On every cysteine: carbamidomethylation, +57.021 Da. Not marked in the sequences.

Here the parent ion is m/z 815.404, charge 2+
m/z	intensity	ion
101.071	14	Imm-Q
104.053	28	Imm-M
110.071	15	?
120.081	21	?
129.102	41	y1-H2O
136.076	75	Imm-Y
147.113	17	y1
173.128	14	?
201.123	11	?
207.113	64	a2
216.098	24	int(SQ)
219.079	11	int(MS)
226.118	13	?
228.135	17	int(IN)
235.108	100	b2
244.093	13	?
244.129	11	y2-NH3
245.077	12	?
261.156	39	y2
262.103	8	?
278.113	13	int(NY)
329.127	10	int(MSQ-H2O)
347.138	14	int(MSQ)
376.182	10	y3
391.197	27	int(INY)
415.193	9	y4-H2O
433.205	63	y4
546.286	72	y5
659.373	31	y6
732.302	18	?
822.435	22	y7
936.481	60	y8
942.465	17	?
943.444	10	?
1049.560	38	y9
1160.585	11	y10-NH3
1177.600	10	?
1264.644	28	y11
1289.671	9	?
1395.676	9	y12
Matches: {"YAMSQINYILGDNK": "99%"}
Mods: none; Chemical formula: C72H112N18O23S; Monoisotopic mass: 1628.7868 Da; Intensity explained: 83%; Residues whose order the peaks leave open: Y1-A2, S4-Q5

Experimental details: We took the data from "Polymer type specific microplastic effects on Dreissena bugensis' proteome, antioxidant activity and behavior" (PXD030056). Material from Dreissena rostriformis bugensis was analysed. Sample details: material: digestive gland. The digestion used trypsin. Measured on Q Exactive HF-X.